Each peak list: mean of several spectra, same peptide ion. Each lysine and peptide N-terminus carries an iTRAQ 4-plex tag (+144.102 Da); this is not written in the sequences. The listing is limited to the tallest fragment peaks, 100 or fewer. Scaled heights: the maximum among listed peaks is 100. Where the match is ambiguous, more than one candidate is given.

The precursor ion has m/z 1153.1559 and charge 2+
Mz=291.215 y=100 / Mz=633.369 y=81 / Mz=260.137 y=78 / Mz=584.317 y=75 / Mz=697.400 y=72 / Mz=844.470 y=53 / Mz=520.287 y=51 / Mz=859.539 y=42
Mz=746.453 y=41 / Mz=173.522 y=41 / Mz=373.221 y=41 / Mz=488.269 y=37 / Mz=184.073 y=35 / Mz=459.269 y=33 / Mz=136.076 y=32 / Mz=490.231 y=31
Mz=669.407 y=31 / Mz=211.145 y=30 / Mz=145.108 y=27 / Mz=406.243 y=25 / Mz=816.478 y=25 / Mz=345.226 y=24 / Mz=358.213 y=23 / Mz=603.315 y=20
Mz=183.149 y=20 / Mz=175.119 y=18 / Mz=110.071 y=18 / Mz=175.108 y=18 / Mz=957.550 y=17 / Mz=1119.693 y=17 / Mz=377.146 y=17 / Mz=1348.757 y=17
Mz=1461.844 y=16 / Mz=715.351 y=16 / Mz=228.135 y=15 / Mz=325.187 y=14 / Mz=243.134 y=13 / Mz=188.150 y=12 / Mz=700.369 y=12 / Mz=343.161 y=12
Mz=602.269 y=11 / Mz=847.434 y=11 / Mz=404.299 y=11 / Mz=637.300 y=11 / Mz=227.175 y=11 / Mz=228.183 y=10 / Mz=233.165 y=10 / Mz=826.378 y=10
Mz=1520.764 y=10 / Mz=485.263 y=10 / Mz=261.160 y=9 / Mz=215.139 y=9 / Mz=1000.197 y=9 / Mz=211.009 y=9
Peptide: DINPLFINDFILILNDK 99%
Cleavages seen: 13 of 16; Residues whose order the peaks leave open: N3-P4, N8-D9, F10-I11
Marked peaks:
y1	291.215
y2	406.243
y3	520.287
y4	633.369
y5	746.453
y6	859.539
y8	1119.693
y10	1348.757
y11	1461.844
b1	260.137
b2	373.221
b4	584.317
b5	697.400
b6	844.470
b7	957.550
a2	345.226
a3	459.269
a5	669.407
a6	816.478
int PL-CO	183.149
int PL	211.145
int IL	227.175
int IN	228.135
int LF-CO	233.165
int LF	261.160
int INP	325.187
int IND	343.161
int PLF	358.213
int NDF	377.146
int FIND	490.231
int PLFIND	700.369
whole tag	145.108

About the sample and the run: This sample is of Plasmodium falciparum origin. Fragmentation was carried out by HCD.